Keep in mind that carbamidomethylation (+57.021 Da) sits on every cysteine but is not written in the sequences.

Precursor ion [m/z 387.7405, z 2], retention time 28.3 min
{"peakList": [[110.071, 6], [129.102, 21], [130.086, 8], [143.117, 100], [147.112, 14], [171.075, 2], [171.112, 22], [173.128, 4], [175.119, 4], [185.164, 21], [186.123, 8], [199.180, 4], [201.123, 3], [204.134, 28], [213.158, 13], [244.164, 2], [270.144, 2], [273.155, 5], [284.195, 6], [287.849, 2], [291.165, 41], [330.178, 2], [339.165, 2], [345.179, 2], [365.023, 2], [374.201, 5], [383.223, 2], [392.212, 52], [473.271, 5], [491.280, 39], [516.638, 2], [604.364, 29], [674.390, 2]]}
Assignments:
| m/z | ion |
|---|---|
| 147.11 | y1 |
| 204.13 | y2 |
| 291.17 | y3 |
| 392.21 | y4 |
| 491.28 | y5 |
| 604.36 | y6 |
| 171.11 | b2 |
| 284.20 | b3 |
| 129.10 | y1-H2O |
| 130.09 | y1-NH3 |
| 186.12 | y2-H2O |
| 273.16 | y3-H2O |
| 374.20 | y4-H2O |
| 473.27 | y5-H2O |
| 143.12 | a2 |
| 173.13 | int(VT-CO) |
| 185.16 | int(IV-CO) |
| 201.12 | int(VT) |
| 213.16 | int(IV) |
First choice: GLIVTSGK
Probability: 99%
Alternative assignments: none found
Molecular formula: C34H63N9O11; Error: +2.2 ppm; Intensity explained: 92%; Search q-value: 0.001; Observed mass: 773.466 Da; Stretches of unproven order: G1-L2

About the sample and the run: Digestion enzyme: trypsin. The spectra come from Q Exactive, and fragmentation was by HCD.